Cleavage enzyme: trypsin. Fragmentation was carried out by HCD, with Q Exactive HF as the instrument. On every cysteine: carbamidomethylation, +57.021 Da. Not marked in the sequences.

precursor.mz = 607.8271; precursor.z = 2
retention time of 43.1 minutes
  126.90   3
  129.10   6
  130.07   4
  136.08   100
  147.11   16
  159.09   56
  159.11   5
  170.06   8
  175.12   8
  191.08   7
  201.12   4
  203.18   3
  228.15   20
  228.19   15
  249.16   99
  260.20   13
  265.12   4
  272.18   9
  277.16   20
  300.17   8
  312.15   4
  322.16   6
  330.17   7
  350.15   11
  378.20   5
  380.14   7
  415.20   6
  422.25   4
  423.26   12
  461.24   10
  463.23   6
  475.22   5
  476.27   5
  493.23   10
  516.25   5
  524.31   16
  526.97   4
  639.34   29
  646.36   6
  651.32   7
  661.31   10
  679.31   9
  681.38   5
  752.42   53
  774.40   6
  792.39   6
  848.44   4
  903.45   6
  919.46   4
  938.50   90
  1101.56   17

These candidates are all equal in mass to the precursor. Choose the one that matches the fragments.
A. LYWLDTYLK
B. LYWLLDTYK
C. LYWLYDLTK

A, that is, LYWLDTYLK. Count of matched b and y ions: 11 for A, 7 for B and 8 for C.

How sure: confident, 99%
Peaks accounted for: {"129.10": "y1-18", "136.08": "immonium Y", "147.11": "y1", "159.09": "immonium W", "249.16": "a2", "260.20": "y2", "265.12": "int(TY)", "272.18": "int(WL-28)", "277.16": "b2", "300.17": "int(WL)", "312.15": "int(LDT-18)", "322.16": "int(YW-28)", "330.17": "int(LDT)", "350.15": "int(YW)", "378.20": "int(TYL)", "380.14": "int(DTY)", "415.20": "int(WLD)", "423.26": "y3", "461.24": "y7-17(2+)", "463.23": "b3", "493.23": "int(LDTY)", "524.31": "y4", "639.34": "y5", "752.42": "y6", "792.39": "b6", "938.50": "y7", "1101.56": "y8"}